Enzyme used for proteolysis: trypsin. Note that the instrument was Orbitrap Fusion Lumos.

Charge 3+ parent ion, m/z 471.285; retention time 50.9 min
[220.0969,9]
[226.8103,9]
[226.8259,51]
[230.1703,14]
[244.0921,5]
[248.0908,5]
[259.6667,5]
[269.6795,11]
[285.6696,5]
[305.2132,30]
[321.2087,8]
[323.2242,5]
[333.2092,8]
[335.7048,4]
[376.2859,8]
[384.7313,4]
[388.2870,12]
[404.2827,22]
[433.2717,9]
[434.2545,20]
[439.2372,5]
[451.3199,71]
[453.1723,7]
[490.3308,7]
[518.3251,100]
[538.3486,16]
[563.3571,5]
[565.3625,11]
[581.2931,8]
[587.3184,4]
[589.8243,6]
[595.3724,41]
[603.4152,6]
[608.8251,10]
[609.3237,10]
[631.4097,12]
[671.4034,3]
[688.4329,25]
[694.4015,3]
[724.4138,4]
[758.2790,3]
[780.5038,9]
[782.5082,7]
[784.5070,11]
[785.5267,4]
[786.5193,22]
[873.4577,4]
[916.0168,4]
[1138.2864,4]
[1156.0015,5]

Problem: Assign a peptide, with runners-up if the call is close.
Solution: [+304.2071]-VNLGEGSK[+304.2071] - near certain, 99%

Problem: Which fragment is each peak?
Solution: 451.3199 [y1 +K[+304.2071]] | 538.3486 [y2 +S] | 269.6795 [y2++] | 595.3724 [y3 +G] | 724.4138 [y4 +E] | 404.2827 [b1 +[+304.2071]-V] | 518.3251 [b2 +N] | 631.4097 [b3 +L] | 688.4329 [b4 +G] | 671.4034 [b4-NH3] | 376.2859 [a1] | 490.3308 [a2] | 603.4152 [a3] | 244.0921 [internal GEG] | 305.2132 [cleaved tag]

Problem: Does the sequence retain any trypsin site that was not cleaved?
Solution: None present.

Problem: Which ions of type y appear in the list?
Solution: y1, y2, y3 and y4.